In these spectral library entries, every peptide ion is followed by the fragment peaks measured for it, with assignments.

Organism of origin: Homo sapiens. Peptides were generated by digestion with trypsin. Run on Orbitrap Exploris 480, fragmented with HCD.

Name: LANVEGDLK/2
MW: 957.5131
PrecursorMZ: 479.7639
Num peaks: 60
120.08 9
129.10 16 y1-H2O
130.09 9 y1-NH3
136.08 13
142.66 4
147.11 23 y1
152.06 6
157.13 41 a2
159.77 4
167.01 5
173.09 6
185.13 18 b2
186.12 9
187.07 5
197.09 6
199.18 22
201.12 12
211.88 5
215.14 57
225.10 12
226.15 6
227.18 15
227.29 31
227.30 88
243.13 20
244.17 22
260.20 35 y2
299.17 10 b3
331.20 11
375.22 9 y3
377.21 5
392.74 5
401.17 5 int VEGD
407.98 5
428.74 8
432.25 12 y4
448.23 7
470.76 6
474.29 6
514.25 4
515.21 9
543.28 5 y5-H2O
544.63 4
557.38 5
561.29 23 y5
632.32 10
660.36 19 y6
682.31 5 b7-NH3
713.36 7
714.36 22
717.38 100
718.60 5
731.39 27
757.37 8 y7-NH3
774.40 56 y7
828.41 24 y8-NH3
839.33 5
845.44 19 y8
846.42 25
1154.98 6
Confidence: confident

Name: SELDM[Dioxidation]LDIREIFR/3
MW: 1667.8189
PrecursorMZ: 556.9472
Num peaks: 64
120.08 12 imm F
123.12 2
126.05 5
144.07 2
154.05 6
171.08 8
175.12 5 y1
184.17 2
189.09 38 a2
197.13 3
215.14 2
217.08 33 b2
219.15 10
221.13 14
227.29 2
227.30 53
247.14 3
249.12 5
279.06 3 int DM[Dioxidation]
293.17 1
298.20 7
322.19 1 y2
330.17 1 b3
343.22 5
360.71 2 y5^2+
392.15 2 int LDM[Dioxidation]
417.25 32 y6^2+
459.28 2
474.77 5 y7^2+
484.92 3 y11^3+
519.26 3
531.31 5 y8^2+
535.60 2
538.53 1
547.76 3
550.94 2 precursor-H2O^3+
551.28 3 precursor-H2O^3+ iso1
564.31 1 y4
585.34 5
612.82 20 y9^2+
653.36 2
653.86 2
662.33 1
670.34 52 y10^2+
673.32 2
675.33 1
684.40 3
687.36 1
709.90 3
710.40 10
726.84 3
726.88 100 y11^2+
726.92 2
734.76 1
765.33 4
782.40 3 y12-H2O^2+
782.90 3 y12-H2O^2+ iso1
783.94 1
791.40 3 y12^2+
866.38 13
870.48 3
931.50 1 y7-NH3
1007.54 1
1013.45 4
Confidence: probable

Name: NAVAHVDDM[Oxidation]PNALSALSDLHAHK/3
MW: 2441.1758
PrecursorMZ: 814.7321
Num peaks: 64
120.08 15
129.10 8 y1-H2O
130.09 6 y1-NH3
136.08 8
147.11 13 y1
158.09 13 a2
171.11 7 int AV
184.11 8 int PN-CO
186.09 20 b2
199.18 13
209.10 10 int AH
212.10 36 int PN
227.18 7
227.30 72
266.16 6 y2-H2O
283.14 21 int PNA
284.17 12 y2
285.16 25 b3
355.07 13
355.21 13 y3
356.19 7 b4
460.75 9 y8^2+
492.27 14 y4
493.25 11 b5
539.79 11 y10^2+
559.26 7
568.25 6
568.75 10
576.76 12
590.76 36 b11^2+
592.32 14 b6
594.28 11
596.83 8
605.35 15 y5
617.76 9 b12-NH3^2+
626.28 100 b12^2+
682.82 13 b13^2+
717.83 13
720.38 14 y6
737.39 11 y14^2+
737.90 11 y14^2+ iso1
788.06 8
793.40 8 precursor-CH4SO^3+
793.73 30
807.41 50 y7
809.06 15 precursor-NH3^3+
822.37 20 b8
920.50 35 y8
926.44 8
969.41 69 b9
971.47 12
975.98 7
991.53 33 y9
1033.52 9
1044.00 8 y19^2+
1044.50 17 b20^2+
1046.57 7
1060.55 7 y10-H2O
1078.56 99 y10
1080.02 16 b21^2+
1128.61 7
1129.61 10
1159.66 6
1191.65 29 y11
Confidence: confident